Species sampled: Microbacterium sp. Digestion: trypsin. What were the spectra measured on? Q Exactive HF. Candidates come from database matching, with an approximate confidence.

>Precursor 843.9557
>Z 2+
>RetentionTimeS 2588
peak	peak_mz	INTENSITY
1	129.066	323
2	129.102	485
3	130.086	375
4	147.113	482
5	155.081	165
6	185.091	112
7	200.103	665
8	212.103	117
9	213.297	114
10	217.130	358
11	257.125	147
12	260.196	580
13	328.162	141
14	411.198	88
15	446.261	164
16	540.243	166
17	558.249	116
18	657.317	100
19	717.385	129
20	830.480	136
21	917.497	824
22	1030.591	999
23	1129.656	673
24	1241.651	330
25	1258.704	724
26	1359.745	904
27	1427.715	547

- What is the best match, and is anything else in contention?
  AGAQTEVLSIRDGEIK
Probability correct: 99%
Competing matches: none found

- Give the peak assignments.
  b2 at 129.066, y1-H2O at 129.102, y1-NH3 at 130.086, y1 at 147.113, b3 at 200.103, int GAQ at 257.125, y2 at 260.196, b4 at 328.162, b5-H2O at 411.198, y4 at 446.261, b6-H2O at 540.243, b6 at 558.249, b7 at 657.317, y6 at 717.385, y7 at 830.480, y8 at 917.497, y9 at 1030.591, y10 at 1129.656, b12 at 1241.651, y11 at 1258.704, y12 at 1359.745, b14 at 1427.715

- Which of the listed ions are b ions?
  b2, b3, b4, b6, b7, b12 and b14.

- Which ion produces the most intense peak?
  The peak at m/z 1030.591 is assigned to y9, which represents the last 9 residues (LSIRDGEIK), charge 1+.